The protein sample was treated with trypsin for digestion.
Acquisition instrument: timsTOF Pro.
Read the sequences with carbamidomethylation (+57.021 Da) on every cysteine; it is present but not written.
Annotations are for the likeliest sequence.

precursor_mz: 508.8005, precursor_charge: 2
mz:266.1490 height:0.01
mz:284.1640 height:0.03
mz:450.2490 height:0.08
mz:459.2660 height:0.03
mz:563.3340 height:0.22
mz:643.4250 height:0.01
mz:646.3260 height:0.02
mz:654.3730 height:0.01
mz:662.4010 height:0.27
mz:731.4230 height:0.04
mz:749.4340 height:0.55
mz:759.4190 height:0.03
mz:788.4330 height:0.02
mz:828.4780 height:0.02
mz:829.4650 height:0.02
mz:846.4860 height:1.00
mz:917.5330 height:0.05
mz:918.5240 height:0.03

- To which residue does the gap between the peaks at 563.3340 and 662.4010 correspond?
  Peak-to-peak difference 99.0670; matches valine (V), residue mass 99.0684.

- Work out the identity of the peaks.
  internal PSV-H2O (266.1490) | internal PSV (284.1640) | y3 (450.2490) | y8^2 (459.2660) | y4 (563.3340) | y5 (662.4010) | y6-H2O (731.4230) | y6 (749.4340) | y7-H2O (828.4780) | y7-NH3 (829.4650) | y7 (846.4860) | y8 (917.5330)

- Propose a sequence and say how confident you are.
  VAPSVLFQR
ID confidence: 99%